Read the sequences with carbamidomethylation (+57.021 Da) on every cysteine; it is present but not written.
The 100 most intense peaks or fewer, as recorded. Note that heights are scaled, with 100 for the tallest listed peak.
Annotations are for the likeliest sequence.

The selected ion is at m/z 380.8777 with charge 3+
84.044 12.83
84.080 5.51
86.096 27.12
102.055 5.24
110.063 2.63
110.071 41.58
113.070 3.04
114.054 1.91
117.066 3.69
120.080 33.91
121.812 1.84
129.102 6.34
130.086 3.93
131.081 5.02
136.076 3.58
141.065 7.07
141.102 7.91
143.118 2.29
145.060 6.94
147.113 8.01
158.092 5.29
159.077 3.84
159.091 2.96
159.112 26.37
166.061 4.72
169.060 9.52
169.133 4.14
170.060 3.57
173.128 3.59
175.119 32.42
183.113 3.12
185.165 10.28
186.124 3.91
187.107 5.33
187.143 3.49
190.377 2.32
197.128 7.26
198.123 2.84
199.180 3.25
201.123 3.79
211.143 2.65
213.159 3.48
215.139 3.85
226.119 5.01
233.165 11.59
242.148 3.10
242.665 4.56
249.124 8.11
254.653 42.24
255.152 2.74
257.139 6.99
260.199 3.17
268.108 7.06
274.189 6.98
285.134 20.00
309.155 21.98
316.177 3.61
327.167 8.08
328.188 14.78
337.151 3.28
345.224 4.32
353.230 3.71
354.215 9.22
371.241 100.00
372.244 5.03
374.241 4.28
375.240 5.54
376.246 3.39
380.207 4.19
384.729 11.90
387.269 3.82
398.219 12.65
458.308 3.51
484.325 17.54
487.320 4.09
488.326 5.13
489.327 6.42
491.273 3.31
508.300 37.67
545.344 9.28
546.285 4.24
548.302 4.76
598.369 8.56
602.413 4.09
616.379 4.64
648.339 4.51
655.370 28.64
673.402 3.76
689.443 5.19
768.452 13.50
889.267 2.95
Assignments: y1 (175.119) | y2 (274.189) | y3 (371.241) | y3^2 (186.124) | y4 (508.300) | y4^2 (254.653) | y5 (655.370) | y5^2 (328.188) | y6 (768.452) | y6^2 (384.729) | y1-17 (158.092) | y3-18 (353.230) | y3-17 (354.215) | y4-17 (491.273) | b2-18 (169.060) | a1 (102.055) | a2 (159.077) | internal GS-28 (117.066) | internal GS (145.060) | internal SV-28 (159.112) | internal PV-28 (169.133) | internal VL-28 (185.165) | internal SV (187.107) | internal PV (197.128) | internal VL (213.159) | internal FH-28 (257.139) | internal FH (285.134) | internal LFH (398.219) | immonium E-18 (84.044) | immonium L/I (86.096) | immonium H (110.071) | immonium F (120.080) | y4^2+i (255.152) | y3+i (372.244)
Likeliest peptide: EGSVLFHPVR (confidence 99%)
PTMs: none | Bond coverage: 6 of 9 | Neutral mass: 1139.611 Da | Stretches of unproven order: E1-V4

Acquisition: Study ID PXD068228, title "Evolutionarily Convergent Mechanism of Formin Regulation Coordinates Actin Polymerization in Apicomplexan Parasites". Sample origin: Toxoplasma gondii ME49. Sample conditions: strain: ME49; extract: in-gel tryptic digest. Proteolysis was carried out with trypsin. Data were collected on Orbitrap Eclipse.